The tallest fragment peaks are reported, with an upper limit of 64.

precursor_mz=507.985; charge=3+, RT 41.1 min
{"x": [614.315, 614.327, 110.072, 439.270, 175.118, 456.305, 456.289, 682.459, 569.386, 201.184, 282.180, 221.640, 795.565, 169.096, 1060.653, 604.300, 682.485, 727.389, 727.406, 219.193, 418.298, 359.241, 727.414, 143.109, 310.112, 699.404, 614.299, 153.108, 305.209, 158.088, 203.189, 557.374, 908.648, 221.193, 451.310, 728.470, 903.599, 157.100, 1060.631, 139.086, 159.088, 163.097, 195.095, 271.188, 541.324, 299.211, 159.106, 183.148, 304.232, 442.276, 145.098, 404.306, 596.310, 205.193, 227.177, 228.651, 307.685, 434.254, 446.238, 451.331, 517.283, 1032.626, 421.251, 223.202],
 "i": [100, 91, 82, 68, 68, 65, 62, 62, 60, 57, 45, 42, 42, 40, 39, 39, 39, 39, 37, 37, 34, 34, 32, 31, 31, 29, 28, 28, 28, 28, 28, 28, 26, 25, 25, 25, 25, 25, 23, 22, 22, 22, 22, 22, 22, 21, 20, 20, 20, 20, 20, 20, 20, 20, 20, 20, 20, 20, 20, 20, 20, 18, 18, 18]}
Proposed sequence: [iTRAQ8plex]-HGDLLLLPALR, 99%
PTMs: an iTRAQ 8-plex tag on the N-terminus; Explained intensity: 33%; Protein: Hexosyltransferase (B3GALT6, A0ABI7ZA65); Location: 116-126; Neutral mass: 1520.933 Da
Fragment matches: b3+ at 614.315, Imm-H at 110.072, y4-NH3+ at 439.270, y1+ at 175.118, y4+ at 456.289, y6+ at 682.459, y5+ at 569.386, internal-LPA at 282.180, b1++ at 221.640, b4+ at 727.406, y3+ at 359.241, b1+ at 442.276, b3-H2O+ at 596.310, y4++ at 228.651

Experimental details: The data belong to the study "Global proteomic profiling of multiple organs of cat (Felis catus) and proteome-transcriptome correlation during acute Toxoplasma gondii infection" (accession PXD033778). Taxonomy: Felis catus. Digestion: trypsin. The data come from TripleTOF 5600.